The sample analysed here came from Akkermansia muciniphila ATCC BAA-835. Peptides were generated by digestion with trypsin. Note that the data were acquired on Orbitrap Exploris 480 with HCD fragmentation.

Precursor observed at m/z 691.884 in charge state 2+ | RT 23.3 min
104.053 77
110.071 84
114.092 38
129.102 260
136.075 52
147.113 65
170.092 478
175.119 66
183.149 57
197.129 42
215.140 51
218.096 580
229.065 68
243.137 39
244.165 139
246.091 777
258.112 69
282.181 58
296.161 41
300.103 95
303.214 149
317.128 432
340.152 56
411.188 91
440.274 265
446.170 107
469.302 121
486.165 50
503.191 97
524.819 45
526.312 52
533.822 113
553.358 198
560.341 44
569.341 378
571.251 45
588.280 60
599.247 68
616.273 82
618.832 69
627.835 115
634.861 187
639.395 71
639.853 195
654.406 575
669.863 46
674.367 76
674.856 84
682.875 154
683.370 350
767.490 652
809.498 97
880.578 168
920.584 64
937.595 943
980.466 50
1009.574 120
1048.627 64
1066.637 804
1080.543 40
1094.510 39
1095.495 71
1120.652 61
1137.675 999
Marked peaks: 147.11 is y1 +K | 303.21 is y2 +R | 440.27 is y3 +H | 553.36 is y4 +L | 654.41 is y5 +T | 767.49 is y6 +L | 880.58 is y7 +L | 937.60 is y8 +G | 469.30 is y8++ | 1066.64 is y9 +E | 533.82 is y9++ | 1137.68 is y10 +A | 569.34 is y10++ | 634.86 is y11++ +M | 246.09 is b2 +NM | 317.13 is b3 +A | 446.17 is b4 +E | 503.19 is b5 +G | 616.27 is b6 +L | 1080.54 is b10 | 618.83 is b11++ +R | 129.10 is y1-H2O | 1048.63 is y9-H2O | 524.82 is y9-H2O++ | 1120.65 is y10-NH3 | 560.34 is y10-H2O++ | 229.07 is b2-NH3 | 300.10 is b3-NH3 | 486.17 is b5-NH3 | 599.25 is b6-NH3 | 218.10 is a2 | 588.28 is a6 | 682.88 is precursor-H2O++ | 683.37 is precursor-NH3++ | 197.13 is int(LT-H2O) | 215.14 is int(LT) | 104.05 is Imm-M | 110.07 is Imm-H
ID: NMAEGLLTLHRK
Assignment confidence: 99%
Mods: none; Chemical formula: C59H103N19O17S; Matched intensity: 80%; Backbone bonds with an ion: 11 of 11; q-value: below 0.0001; Protein's organism: Akkermansia muciniphila; Measured neutral mass: 1381.753 Da